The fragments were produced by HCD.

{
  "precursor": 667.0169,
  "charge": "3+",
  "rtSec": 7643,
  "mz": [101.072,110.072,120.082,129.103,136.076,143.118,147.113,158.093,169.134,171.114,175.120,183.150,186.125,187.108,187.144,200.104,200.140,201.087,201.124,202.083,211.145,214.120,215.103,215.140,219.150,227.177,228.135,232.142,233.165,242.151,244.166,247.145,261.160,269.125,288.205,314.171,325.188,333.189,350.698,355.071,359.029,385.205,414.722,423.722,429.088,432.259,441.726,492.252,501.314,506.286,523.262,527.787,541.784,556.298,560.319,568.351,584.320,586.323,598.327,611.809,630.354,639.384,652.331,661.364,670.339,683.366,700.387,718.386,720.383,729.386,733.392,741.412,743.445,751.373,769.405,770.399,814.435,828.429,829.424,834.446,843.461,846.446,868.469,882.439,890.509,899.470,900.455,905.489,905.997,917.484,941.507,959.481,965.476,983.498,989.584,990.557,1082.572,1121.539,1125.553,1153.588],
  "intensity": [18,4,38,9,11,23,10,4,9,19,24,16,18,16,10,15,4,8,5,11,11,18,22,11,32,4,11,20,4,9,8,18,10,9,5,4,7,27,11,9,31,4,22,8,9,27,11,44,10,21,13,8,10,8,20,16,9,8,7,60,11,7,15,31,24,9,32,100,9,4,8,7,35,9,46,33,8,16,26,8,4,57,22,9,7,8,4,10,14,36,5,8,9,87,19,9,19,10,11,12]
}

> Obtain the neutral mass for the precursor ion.
Result 1998.029 Da; calc: (m/z − 1.00728) × 3.

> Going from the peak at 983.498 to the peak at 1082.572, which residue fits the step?
The observed gap, 99.074, agrees with the residue mass of valine (V), 99.068.

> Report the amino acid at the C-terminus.
Arginine [R].

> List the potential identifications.
NVAHTFVVDVAQGTQVTGR
Assignment confidence: 0.99

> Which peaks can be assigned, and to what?
mz,ion
101.072,imm. Q
110.072,imm. H
120.082,imm. F
143.118,int(VA-CO)
158.093,y1-NH3
171.114,int(VA)
175.120,y1
186.125,a2
187.108,int(VD-CO)
200.104,int(AQ)
200.140,int(QV-CO)
201.124,int(VT)
214.120,b2
215.103,int(VD)
219.150,int(FV-CO)
228.135,int(QV)
232.142,y2
247.145,int(FV)
314.171,int(VVD)
333.189,y3
385.205,b7^2+
414.722,y8-H2O^2+
423.722,y8^2+
432.259,y4
492.252,b9^2+
523.262,b5
541.784,b10^2+
560.319,y5
652.331,b6-H2O
661.364,y6
670.339,b6
718.386,y7
741.412,a7
769.405,b7
828.429,y8-H2O
829.424,y8-NH3
846.446,y8
868.469,b8
899.470,y9-H2O
900.455,y9-NH3
917.484,y9
965.476,b9-H2O
983.498,b9
1082.572,b10
1153.588,b11

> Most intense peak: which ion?
The signal at m/z 718.386 corresponds to y7, namely the last 7 residues (GTQVTGR), charge 1+.